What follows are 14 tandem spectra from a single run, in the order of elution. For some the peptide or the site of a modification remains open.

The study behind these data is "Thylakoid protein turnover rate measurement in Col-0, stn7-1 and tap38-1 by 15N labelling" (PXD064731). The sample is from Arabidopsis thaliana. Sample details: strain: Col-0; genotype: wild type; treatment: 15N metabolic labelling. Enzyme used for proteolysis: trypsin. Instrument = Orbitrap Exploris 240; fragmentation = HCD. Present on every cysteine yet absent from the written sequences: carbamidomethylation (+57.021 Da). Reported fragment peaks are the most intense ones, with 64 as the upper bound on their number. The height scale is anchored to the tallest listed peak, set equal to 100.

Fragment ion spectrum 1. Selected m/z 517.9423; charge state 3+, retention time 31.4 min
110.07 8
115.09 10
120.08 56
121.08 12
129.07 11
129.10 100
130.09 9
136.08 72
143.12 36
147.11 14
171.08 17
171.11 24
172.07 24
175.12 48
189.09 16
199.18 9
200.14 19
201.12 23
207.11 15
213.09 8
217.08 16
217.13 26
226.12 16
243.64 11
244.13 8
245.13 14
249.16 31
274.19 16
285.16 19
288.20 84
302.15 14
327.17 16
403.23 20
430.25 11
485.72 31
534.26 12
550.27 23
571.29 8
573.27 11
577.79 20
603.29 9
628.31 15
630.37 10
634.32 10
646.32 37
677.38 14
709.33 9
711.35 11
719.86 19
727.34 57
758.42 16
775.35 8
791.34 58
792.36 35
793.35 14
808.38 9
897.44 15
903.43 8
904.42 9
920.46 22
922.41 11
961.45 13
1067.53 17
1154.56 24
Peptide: IGNLSFQN[Deamidated]YRPNK
Conf.: 0.65
Next best: IGNLSFQ[Deamidated]NYRPNK (0.25); IGNLSFQNYRPN[Deamidated]K (0.05)
Too few site-determining ions to place the modification firmly.
Fragment matches under the best match: 120.08 imm(F); 129.10 y1-H2O; 130.09 y1-NH3; 136.08 imm(Y); 143.12 a2; 147.11 y1; 171.11 b2; 285.16 b3; 534.26 y8++; 577.79 y9++; 634.32 y10++; 646.32 b11++; 677.38 y5; 711.35 y12-NH3++; 719.86 y12++; 903.43 y7-NH3; 920.46 y7; 1067.53 y8; 1154.56 y9

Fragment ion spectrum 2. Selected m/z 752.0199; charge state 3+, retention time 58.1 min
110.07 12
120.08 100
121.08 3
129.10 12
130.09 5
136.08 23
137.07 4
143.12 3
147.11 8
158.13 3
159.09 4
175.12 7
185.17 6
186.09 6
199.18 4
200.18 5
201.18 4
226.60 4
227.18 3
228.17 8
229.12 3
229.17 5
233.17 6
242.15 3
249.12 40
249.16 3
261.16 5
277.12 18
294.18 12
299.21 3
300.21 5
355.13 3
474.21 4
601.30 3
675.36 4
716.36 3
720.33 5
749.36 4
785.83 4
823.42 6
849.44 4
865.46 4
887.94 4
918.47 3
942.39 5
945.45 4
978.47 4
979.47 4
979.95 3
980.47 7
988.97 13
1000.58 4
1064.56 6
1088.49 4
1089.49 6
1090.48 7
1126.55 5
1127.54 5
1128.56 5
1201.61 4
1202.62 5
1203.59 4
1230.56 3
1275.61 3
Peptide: FESDETNGTAHFLEHMIFK with an M+1 precursor
Conf.: 0.99
Residues the ladder does not order: F1-E2, T6-H11, F12-E14, H15-I17
Fragment matches: 110.07 imm(H); 120.08 imm(F); 129.10 y1-H2O; 130.09 y1-NH3; 147.11 y1; 233.17 internal FL-CO; 249.12 a2; 261.16 internal FL; 277.12 b2; 294.18 y2; 675.36 y5; 823.42 y14++; 887.94 y15++; 945.45 y16++; 979.95 y17-H2O++; 988.97 y17++; 1064.56 y8

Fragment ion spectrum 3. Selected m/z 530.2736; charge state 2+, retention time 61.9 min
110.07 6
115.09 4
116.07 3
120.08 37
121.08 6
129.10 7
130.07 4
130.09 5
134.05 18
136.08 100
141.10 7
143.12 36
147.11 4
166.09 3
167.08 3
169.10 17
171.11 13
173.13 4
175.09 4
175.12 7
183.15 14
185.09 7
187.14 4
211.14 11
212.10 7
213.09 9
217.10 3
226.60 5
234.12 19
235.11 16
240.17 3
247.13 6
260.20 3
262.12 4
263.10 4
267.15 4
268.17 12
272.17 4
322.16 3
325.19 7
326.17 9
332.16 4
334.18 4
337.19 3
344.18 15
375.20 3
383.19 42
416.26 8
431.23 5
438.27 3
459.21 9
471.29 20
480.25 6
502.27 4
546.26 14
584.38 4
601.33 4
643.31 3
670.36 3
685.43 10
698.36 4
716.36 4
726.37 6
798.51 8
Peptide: GIYPAVDPLD
Conf.: 0.99
Residues the ladder does not order: G1-I2
Fragment matches: 134.05 y1; 136.08 imm(Y); 143.12 a2; 171.11 b2; 247.13 y2; 268.17 internal PAV; 326.17 y3-H2O; 332.16 internal YPA; 334.18 b3; 344.18 y3; 383.19 internal PAVD; 431.23 b4; 459.21 y4; 480.25 internal PAVDP; 502.27 b5; 601.33 b6; 698.36 b7-H2O; 716.36 b7; 726.37 y7

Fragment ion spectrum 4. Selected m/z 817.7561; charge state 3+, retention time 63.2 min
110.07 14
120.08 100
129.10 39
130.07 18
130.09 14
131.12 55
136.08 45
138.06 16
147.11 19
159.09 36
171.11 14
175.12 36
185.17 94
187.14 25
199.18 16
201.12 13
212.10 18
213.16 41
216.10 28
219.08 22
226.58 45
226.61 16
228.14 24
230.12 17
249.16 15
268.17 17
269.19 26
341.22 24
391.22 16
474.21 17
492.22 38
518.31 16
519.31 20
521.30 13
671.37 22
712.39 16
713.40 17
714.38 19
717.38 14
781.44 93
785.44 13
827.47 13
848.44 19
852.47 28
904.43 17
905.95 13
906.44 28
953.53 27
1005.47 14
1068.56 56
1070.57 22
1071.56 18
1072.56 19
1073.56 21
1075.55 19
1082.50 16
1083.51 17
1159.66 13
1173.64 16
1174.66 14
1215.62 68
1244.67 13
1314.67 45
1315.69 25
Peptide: LVQTMDYATIVFDTAPTGHTLR with an M+1 precursor
Conf.: 0.90
Residues the ladder does not order: L1-V2, T4-T9, P16-L21
Fragment matches: 110.07 imm(H); 120.08 imm(F); 136.08 imm(Y); 175.12 y1; 185.17 a2; 212.10 internal QT-H2O; 213.16 b2; 228.14 internal VQ; 230.12 internal QT; 341.22 b3; 391.22 y7++; 714.38 y13++; 781.44 y7; 852.47 y8; 904.43 b8-H2O; 953.53 y9; 1005.47 b9-H2O; 1068.56 y10; 1215.62 y11; 1314.67 y12

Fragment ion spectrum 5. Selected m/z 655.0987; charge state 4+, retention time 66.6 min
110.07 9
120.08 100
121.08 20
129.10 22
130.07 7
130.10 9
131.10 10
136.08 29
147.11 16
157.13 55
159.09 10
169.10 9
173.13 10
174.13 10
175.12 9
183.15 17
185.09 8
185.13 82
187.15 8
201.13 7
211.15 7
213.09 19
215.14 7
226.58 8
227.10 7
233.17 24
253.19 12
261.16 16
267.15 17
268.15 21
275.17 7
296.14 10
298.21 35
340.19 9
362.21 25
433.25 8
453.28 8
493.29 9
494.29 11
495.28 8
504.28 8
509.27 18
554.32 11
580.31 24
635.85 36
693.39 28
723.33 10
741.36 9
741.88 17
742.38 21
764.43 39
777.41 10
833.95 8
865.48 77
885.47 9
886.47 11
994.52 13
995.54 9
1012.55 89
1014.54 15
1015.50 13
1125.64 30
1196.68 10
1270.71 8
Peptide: YSEITFPILAPDPATN[Deamidated]KDVHFLK
Conf.: 0.70
Next best: other (0.30)
Fragment matches: 110.07 imm(H); 120.08 imm(F); 129.10 y1-H2O; 136.08 imm(Y); 147.11 y1; 215.14 y5+++; 298.21 internal ILA; 362.21 internal ITF; 635.85 y11++; 723.33 b6-H2O; 741.88 y13++; 742.38 y13++ isotope; 777.41 y14++; 833.95 y15++; 1012.55 y18++

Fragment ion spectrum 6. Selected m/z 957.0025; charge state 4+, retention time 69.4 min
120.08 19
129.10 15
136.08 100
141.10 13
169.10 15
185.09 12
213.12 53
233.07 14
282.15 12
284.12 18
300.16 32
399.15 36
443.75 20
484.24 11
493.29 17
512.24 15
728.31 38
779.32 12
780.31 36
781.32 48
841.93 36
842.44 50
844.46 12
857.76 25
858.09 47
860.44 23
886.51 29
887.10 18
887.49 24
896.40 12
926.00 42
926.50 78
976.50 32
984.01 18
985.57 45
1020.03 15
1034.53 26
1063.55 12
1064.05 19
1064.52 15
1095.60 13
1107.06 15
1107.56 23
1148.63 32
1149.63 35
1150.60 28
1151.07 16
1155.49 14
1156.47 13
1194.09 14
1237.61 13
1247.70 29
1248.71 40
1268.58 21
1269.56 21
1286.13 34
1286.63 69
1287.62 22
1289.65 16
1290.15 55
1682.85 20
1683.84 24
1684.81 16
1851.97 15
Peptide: KGSITSIQAVYVPADDLTDPAPATTFAHLD[Dehydrated]ATTVLSR
Conf.: 0.20
Next best: KGSITSIQAVYVPADDLTDPAPATTFAHLDAT[Dehydrated]TVLSR (0.05); KGSITSIQAVYVPADDLTDPAPATTFAHLDATT[Dehydrated]VLSR (0.05); other (0.70)
Too few site-determining ions to place the modification firmly.
Fragment matches under the best match: 120.08 imm(F); 136.08 imm(Y); 169.10 b2-NH3; 282.15 internal LD[Dehydrated]A; 284.12 internal PAD; 399.15 internal PADD; 443.75 b9++; 493.29 b10++; 512.24 internal PADDL; 844.46 y8; 886.51 b9; 926.00 y18++; 926.50 y18++ isotope; 985.57 b10; 1063.55 b21-NH3++; 1064.05 b21-NH3++ isotope; 1148.63 b11; 1149.63 b11 isotope; 1247.70 b12; 1248.71 b12 isotope; 1289.65 y25++

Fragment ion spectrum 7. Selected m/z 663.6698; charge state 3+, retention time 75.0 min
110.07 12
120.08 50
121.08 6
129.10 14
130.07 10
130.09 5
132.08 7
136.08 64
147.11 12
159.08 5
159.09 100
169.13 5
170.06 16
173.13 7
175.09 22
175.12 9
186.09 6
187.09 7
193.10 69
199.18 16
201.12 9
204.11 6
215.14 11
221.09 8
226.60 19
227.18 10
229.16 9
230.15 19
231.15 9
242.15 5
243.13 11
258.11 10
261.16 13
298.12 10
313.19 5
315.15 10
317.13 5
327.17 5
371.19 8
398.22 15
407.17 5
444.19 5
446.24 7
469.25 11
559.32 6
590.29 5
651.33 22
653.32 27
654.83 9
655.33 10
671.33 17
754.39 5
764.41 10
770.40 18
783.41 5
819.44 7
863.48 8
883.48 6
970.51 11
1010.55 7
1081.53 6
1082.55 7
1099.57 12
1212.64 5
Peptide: GYWQELIESIVW[Oxidation]AHNK
Conf.: 0.75
Next best: other (0.25)
Fragment matches: 110.07 imm(H); 129.10 y1-H2O; 130.09 y1-NH3; 136.08 imm(Y); 147.11 y1; 159.09 imm(W); 173.13 internal SI-CO; 193.10 a2; 199.18 internal LI-CO; 201.12 internal SI; 215.14 internal EL-CO; 221.09 b2; 227.18 internal LI; 243.13 internal EL; 258.11 internal QE; 261.16 y2; 315.15 internal WQ; 371.19 internal QEL; 407.17 b3; 444.19 internal WQE; 469.25 y4; 671.33 y5; 770.40 y6; 783.41 y13-NH3++; 883.48 y7; 970.51 y8; 1212.64 y10

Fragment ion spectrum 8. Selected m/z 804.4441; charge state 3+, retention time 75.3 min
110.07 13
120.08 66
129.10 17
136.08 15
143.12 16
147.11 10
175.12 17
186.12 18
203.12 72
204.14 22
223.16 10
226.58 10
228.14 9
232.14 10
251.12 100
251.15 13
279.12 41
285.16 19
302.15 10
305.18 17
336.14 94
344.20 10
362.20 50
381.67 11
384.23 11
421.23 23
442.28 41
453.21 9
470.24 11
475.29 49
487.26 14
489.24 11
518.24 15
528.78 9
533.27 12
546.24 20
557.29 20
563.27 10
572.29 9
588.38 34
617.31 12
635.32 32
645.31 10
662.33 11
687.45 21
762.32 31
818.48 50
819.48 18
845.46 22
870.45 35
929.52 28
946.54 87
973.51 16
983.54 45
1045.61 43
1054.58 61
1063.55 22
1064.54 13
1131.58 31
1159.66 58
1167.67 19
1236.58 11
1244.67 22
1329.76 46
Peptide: RSVYEPLQTGLIAID[Dehydrated]SMIPIGR
Conf.: 0.70
Next best: RSVYEPLQTGLIAIDS[Dehydrated]MIPIGR (0.10); other (0.20)
Too few site-determining ions to place the modification firmly.
Protein: ATP synthase subunit alpha, chloroplastic (atpA, P56757)
Position in protein: 141-162
Fragment matches under the best match: 136.08 imm(Y); 175.12 y1; 232.14 y2; 442.28 y4; 487.26 b8++; 489.24 b4-NH3; 528.78 b9-H2O++; 557.29 b10-H2O++; 617.31 b5-H2O; 635.32 b5; 845.46 b7; 870.45 y8; 973.51 b8; 983.54 y9; 1054.58 y10; 1131.58 b10; 1167.67 y11; 1244.67 b11

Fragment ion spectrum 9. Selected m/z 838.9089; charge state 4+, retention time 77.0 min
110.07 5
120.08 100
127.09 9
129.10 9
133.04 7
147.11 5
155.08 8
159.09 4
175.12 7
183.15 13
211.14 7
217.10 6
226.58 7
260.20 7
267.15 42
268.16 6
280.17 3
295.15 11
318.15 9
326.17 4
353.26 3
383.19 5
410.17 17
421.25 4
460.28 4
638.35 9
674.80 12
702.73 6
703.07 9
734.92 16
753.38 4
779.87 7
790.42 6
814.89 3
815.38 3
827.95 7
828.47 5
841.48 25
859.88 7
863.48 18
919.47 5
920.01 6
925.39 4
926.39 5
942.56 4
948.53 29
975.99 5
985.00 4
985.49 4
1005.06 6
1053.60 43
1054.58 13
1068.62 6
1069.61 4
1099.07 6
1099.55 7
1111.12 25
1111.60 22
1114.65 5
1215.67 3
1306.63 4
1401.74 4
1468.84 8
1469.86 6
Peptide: KM[Oxidation]DNCKPCGGAIPLCMVGEFNLPLDIIDR with an M+3 precursor
Conf.: 0.85
Next best: other (0.15)
Protein: Geranylgeranyl diphosphate reductase, chloroplastic (CHLP, Q9CA67)
Position in protein: 87-115
Residues the ladder does not order: K1-I12, P13-L14, M16-V17, G18-E19, F20-L22, P23-D28
Fragment matches: 120.08 imm(F); 133.04 imm(C(cam)); 175.12 y1; 326.17 internal PLD; 421.25 y7++; 674.80 b12++; 779.87 b14++; 841.48 y7; 859.88 b15++; 1215.67 y10; 1401.74 y12

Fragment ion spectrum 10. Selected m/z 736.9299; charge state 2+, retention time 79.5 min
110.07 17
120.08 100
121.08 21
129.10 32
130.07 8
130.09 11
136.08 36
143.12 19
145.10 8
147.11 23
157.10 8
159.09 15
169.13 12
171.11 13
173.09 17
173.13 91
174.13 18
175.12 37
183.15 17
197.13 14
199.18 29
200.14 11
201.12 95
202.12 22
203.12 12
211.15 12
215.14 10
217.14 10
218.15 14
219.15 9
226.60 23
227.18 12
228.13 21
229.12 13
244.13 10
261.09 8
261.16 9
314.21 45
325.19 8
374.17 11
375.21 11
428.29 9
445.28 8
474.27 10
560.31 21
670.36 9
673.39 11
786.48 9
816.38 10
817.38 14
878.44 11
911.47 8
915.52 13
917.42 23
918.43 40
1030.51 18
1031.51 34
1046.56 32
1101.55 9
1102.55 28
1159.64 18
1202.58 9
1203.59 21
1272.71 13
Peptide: TVLIMELIN[Deamidated]NIAK
Conf.: 0.95
Protein: ATP synthase subunit beta, chloroplastic (atpB, P19366)
Position in protein: 179-191
Residues the ladder does not order: T1-V2, N10-I11
Fragment matches: 129.10 y1-H2O; 130.09 y1-NH3; 147.11 y1; 173.13 a2; 200.14 y2-H2O; 201.12 b2; 218.15 y2; 314.21 b3; 374.17 internal IME; 445.28 y4; 560.31 y5; 673.39 y6; 786.48 y7; 915.52 y8; 1046.56 y9; 1159.64 y10

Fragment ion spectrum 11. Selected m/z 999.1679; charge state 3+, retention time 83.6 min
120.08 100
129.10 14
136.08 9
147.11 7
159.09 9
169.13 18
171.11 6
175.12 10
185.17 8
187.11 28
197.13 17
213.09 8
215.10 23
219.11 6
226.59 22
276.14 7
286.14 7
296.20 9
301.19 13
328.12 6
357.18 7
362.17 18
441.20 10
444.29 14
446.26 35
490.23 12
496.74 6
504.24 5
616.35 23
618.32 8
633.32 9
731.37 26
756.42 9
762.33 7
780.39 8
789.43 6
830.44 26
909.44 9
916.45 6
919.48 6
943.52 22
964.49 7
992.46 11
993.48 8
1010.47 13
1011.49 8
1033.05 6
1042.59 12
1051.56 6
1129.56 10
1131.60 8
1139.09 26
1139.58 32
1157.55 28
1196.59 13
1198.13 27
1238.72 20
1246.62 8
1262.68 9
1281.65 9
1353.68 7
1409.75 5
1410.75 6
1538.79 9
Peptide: DVFAGIDPDLDAQVEFGAFQKLGDPTTK with an M+1 precursor
Conf.: 0.90
Protein: Photosystem II CP47 reaction center protein (psbB, P56777)
Position in protein: 477-504
Residues the ladder does not order: D1-V2, P8-D9, L10-V14, G17-L22, G23-D24, P25-T27
Fragment matches: 120.08 imm(F); 129.10 y1-H2O; 147.11 y1; 187.11 a2; 215.10 b2; 276.14 internal FAG; 286.14 internal GID; 328.12 internal DPD; 357.18 internal QVE; 362.17 b3; 441.20 internal IDPD; 446.26 y4; 490.23 b5; 504.24 internal QVEF; 618.32 y6; 1033.05 y19++; 1139.09 y21++; 1196.59 y22++; 1262.68 y12; 1281.65 y24++; 1409.75 y13; 1410.75 y13 isotope; 1538.79 y14

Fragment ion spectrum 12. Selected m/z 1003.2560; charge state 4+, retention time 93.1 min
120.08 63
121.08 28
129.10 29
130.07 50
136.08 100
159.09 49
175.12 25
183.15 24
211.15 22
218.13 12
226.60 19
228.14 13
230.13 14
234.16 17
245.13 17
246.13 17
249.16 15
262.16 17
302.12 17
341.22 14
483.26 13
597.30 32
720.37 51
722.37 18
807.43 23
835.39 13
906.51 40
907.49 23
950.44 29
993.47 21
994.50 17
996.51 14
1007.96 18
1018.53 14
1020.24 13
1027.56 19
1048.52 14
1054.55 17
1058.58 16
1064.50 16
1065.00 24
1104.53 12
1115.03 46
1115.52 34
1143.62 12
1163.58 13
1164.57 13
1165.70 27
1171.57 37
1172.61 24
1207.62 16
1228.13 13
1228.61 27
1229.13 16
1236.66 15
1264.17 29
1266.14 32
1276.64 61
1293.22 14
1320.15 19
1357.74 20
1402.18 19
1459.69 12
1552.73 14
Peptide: TPNAVNPLVWDYSPLLTIDTWEHAYYLDFENRR with an M+1 precursor
Conf.: 0.90
Residues the ladder does not order: T1-V5, P7-L8, W10-D11, T20-R32
Fragment matches: 120.08 imm(F); 136.08 imm(Y); 159.09 imm(W); 175.12 y1; 483.26 b5; 597.30 b6; 807.43 b8; 906.51 b9; 950.44 y14++; 1007.96 y15++; 1064.50 y16++; 1065.00 y16++ isotope; 1115.03 y17++; 1171.57 y18++; 1207.62 b11; 1228.13 y19++; 1276.64 y20++; 1320.15 y21++

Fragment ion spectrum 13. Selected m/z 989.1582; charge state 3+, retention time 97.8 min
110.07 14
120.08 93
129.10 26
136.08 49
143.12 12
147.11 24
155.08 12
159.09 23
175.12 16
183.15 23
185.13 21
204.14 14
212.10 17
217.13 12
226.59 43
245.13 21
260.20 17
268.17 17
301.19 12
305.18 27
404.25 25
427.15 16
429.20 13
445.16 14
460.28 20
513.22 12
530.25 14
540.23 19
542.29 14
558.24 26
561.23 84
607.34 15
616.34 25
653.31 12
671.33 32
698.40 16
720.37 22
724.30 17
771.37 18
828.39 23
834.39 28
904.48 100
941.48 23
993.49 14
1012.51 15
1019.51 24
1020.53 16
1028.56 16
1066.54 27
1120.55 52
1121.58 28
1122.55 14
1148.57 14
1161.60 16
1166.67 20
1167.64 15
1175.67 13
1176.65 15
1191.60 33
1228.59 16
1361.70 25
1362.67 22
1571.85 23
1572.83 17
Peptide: EAEDLLYPGGSFDPLGLATDPEAFAELK
Conf.: 0.99
Residues the ladder does not order: E1-D4, P8-D13, P14-L15, G16-L17, P21-A23, A25-E26
Fragment matches: 120.08 imm(F); 129.10 y1-H2O; 136.08 imm(Y); 147.11 y1; 155.08 internal PG; 185.13 internal LA; 212.10 internal PGG; 260.20 y2; 268.17 internal PLG; 427.15 b4-H2O; 429.20 internal AEDL; 445.16 b4; 460.28 y4; 530.25 a5; 540.23 b5-H2O; 558.24 b5; 561.23 internal PGGSFD; 607.34 y5; 653.31 b6-H2O; 671.33 b6; 834.39 b7; 904.48 y8; 1019.51 y9; 1066.54 y21++; 1120.55 y10; 1191.60 y11; 1361.70 y13; 1571.85 y15

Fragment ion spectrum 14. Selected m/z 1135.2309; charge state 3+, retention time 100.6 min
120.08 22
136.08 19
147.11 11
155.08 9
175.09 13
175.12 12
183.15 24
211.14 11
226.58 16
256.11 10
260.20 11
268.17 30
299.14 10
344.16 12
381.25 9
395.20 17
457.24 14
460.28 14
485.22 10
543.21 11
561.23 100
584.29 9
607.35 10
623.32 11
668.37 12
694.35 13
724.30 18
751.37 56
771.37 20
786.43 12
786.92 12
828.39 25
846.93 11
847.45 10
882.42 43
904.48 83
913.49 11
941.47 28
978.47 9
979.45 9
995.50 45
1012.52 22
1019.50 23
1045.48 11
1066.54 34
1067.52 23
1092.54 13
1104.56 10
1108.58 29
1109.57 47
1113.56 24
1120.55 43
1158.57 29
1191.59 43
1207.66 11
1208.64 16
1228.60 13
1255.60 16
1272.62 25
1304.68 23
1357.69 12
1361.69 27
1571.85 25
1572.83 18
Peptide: NGPLGEAEDLLYPGGSFDPLGLATDPEAFAELK
Conf.: 0.90
Residues the ladder does not order: N1-Y12, P13-D18, P19-L20, P26-A28, A30-E31
Fragment matches: 120.08 imm(F); 136.08 imm(Y); 147.11 y1; 260.20 y2; 268.17 internal GPL; 299.14 internal PGGS; 381.25 internal PLGL; 395.20 y7-H2O++; 460.28 y4; 561.23 internal PGGSFD; 607.35 y5; 786.43 y15++; 904.48 y8; 978.47 b10-H2O; 979.45 b10-NH3; 1019.50 y9; 1066.54 y21++; 1092.54 b11-NH3; 1120.55 y10; 1191.59 y11; 1255.60 b12-NH3; 1272.62 b12; 1304.68 y12; 1361.69 y13; 1571.85 y15